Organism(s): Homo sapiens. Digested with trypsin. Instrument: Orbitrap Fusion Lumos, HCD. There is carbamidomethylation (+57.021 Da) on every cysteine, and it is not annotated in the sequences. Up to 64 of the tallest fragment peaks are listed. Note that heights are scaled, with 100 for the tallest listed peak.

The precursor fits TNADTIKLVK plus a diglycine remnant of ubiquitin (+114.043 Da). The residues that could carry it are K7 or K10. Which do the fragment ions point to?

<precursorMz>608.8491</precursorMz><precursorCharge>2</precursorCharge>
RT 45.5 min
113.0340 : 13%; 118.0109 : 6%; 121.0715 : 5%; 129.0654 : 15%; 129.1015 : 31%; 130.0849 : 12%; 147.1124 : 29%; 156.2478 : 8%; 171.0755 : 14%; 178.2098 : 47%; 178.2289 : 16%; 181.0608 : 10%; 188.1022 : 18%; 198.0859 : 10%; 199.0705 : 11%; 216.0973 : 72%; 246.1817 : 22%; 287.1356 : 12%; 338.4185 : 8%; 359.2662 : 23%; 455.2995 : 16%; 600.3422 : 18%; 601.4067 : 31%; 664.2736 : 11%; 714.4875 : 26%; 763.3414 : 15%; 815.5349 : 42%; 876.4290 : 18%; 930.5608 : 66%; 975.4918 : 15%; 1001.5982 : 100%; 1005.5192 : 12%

The site is K7: TNADTIK(gg)LVK. K7, not K10, is consistent with y1 at 147.1124, y2 at 246.1817 and y3 at 359.2662.

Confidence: secure, 99%
Peaks accounted for:
129.1015  y1-H2O
130.0849  y1-NH3
147.1124  y1
188.1022  a2
198.0859  b2-H2O
199.0705  b2-NH3
216.0973  b2
246.1817  y2
287.1356  b3
359.2662  y3
455.2995  int. K(gg)LV
600.3422  precursor-NH3++
601.4067  y4
714.4875  y5
815.5349  y6
930.5608  y7
1001.5982  y8